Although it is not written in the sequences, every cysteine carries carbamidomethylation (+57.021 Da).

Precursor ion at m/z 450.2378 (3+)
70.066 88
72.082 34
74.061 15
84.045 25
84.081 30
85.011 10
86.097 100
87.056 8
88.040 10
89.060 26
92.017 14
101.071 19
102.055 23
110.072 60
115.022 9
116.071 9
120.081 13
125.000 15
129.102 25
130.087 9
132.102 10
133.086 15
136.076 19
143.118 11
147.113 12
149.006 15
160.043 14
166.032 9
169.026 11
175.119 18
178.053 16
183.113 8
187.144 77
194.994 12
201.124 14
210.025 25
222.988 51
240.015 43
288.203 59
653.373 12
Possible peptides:
#1 TISEGAHHLDLR, 35%
Neutral mass: 1347.692 Da
Annotated peaks: a1 74.061, imm E-H2O 84.045, imm L/I 86.097, imm D 88.040, imm E 102.055, imm H 110.072, y1 175.119, a2 187.144, y2 288.203, y5 653.373

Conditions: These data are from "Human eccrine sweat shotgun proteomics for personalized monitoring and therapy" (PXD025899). Species of origin: Homo sapiens. Sample details: material: eccrine sweat; clinical group: healthy. The digesting enzyme was trypsin. What were the spectra measured on? Q Exactive Plus. The peak lists were processed by MaxQuant, which moves fragments of known charge to their 1+ m/z.